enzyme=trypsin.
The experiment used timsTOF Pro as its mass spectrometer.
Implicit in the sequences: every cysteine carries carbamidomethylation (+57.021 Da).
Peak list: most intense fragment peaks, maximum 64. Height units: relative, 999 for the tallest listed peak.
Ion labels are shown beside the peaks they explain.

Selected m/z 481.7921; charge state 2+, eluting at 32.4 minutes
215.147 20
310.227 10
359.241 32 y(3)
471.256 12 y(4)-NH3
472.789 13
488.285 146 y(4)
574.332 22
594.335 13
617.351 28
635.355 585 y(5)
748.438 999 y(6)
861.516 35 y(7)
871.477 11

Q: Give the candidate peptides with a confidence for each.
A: TLLFEALR
Match probability: 0.99

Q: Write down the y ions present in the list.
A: y3, y4, y5, y6 and y7.

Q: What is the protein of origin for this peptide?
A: Uncharacterized protein (L916_15141, W2IDC4), residues 4709 to 4716 (not unique: other genes encoding it, 4).

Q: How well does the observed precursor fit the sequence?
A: Using the theoretical m/z of 481.7871, one obtains an error of +10.4 ppm.